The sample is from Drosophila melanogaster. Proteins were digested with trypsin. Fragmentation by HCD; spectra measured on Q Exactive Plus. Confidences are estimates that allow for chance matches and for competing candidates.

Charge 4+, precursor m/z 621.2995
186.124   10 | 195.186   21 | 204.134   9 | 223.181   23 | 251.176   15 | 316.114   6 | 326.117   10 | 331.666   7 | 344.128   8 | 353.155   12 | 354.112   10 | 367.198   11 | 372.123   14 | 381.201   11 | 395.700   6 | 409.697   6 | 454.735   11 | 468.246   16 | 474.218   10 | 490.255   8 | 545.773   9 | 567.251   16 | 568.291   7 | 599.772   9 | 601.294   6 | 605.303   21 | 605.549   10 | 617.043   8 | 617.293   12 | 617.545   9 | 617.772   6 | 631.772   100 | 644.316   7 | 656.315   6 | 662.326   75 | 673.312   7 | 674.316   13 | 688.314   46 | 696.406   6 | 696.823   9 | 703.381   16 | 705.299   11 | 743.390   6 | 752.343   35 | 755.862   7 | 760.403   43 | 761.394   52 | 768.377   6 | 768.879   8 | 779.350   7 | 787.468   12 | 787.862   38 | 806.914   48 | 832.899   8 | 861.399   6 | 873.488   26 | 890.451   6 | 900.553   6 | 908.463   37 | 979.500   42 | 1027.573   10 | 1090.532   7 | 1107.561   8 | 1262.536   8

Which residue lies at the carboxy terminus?
The residue is lysine (K).

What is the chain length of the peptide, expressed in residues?
Residue count: 21.

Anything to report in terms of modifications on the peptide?
Yes - oxidation on M1.

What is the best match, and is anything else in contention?
* M(+15.99)KEYHLEGEEIQAFVGHTYGK - 0.99

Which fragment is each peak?
| m/z | ion |
|---|---|
| 204.134 | y2 |
| 367.198 | y3 |
| 468.246 | y4 |
| 605.303 | y5 |
| 662.326 | y6 |
| 331.666 | y6²⁺ |
| 761.394 | y7 |
| 381.201 | y7²⁺ |
| 908.463 | y8 |
| 454.735 | y8²⁺ |
| 979.500 | y9 |
| 490.255 | y9²⁺ |
| 1107.561 | y10 |
| 768.377 | y14²⁺ |
| 832.899 | y15²⁺ |
| 705.299 | b5 |
| 353.155 | b5²⁺ |
| 409.697 | b6²⁺ |
| 474.218 | b7²⁺ |
| 567.251 | b9²⁺ |
| 1262.536 | b10 |
| 631.772 | b10²⁺ |
| 688.314 | b11²⁺ |
| 752.343 | b12²⁺ |
| 787.862 | b13²⁺ |
| 861.399 | b14²⁺ |
| 186.124 | y2-H2O |
| 644.316 | y6-H2O |
| 743.390 | y7-H2O |
| 890.451 | y8-H2O |
| 1090.532 | y10-NH3 |
| 545.773 | y10-NH3²⁺ |
| 617.043 | prec-NH3⁴⁺ |
| 316.114 | EGE internal |
| 617.293 | prec-NH3⁴⁺ isotope |
| 617.545 | prec-NH3⁴⁺ 2nd isotope |
| 768.879 | y14²⁺ isotope |

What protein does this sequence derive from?
FI20216p1 (i207, Q9W550), residues 256 to 276; the same sequence is also encoded elsewhere (other genes: 1).

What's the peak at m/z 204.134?
m/z 204.134 is y2: the last 2 residues (GK), charge 1+.